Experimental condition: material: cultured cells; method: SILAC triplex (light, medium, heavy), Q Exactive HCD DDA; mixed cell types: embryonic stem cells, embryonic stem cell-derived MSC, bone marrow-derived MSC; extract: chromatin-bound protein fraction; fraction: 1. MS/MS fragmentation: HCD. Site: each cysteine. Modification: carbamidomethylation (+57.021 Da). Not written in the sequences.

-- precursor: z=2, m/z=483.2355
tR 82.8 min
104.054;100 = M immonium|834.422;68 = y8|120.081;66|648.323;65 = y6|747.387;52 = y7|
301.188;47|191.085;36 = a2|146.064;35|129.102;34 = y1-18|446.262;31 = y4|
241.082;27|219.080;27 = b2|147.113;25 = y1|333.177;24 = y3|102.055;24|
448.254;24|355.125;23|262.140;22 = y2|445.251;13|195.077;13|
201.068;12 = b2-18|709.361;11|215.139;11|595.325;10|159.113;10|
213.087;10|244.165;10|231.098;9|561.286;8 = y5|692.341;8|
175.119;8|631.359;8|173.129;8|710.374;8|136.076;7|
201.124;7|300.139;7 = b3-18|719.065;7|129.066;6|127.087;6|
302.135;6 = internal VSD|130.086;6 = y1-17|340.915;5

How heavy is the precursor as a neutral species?
The value is 964.456 Da, the product of (m/z − 1.00728) and 2.

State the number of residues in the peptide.
9 residues.

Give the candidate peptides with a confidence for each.
MSVSDLADK
Probability correct: 0.99
Close rivals: none close

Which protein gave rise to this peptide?
MICOS complex subunit MIC60 (IMMT, Q16891), residues 387 to 395.

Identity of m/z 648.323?
The signal at m/z 648.323 is annotated y6: the last 6 residues (SDLADK), charge 1+.